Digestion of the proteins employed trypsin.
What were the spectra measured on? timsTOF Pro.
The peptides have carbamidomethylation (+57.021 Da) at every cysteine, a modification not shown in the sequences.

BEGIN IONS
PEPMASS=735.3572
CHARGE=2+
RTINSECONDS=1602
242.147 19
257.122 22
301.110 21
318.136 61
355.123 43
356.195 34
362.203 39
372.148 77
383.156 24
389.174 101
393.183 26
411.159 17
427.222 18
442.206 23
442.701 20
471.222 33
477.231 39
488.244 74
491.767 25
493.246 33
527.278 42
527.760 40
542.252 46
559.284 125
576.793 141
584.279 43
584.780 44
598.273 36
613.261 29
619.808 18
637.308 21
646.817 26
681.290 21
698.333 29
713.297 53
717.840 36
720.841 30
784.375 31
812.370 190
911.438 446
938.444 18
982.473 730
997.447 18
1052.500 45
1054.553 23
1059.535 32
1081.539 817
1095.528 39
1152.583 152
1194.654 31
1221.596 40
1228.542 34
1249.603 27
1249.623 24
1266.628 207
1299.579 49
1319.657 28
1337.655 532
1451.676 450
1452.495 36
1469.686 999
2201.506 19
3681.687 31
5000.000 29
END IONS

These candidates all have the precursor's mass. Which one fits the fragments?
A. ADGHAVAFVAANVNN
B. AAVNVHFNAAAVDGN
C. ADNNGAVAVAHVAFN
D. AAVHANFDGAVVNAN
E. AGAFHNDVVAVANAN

It's E: AGAFHNDVVAVANAN. For the b and y ions, the match counts are 1 for A, 4 for B, 2 for C, 7 for D and 14 for E.

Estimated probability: 0.99
Fragment matches: ANA internal = 257.12, y3-NH3 = 301.11, y3 = 318.14, AVAN internal = 356.20, y4-NH3 = 372.15, y4 = 389.17, y5-NH3 = 471.22, y5 = 488.24, y6-NH3 = 542.25, y6 = 559.28, b12^2 = 576.79, b6 = 598.27, b7 = 713.30, a8 = 784.38, b8 = 812.37, b9 = 911.44, b10 = 982.47, b11 = 1081.54, b12 = 1152.58, b13-NH3 = 1249.60, b13 = 1266.63, b14-H2O = 1319.66, b14 = 1337.66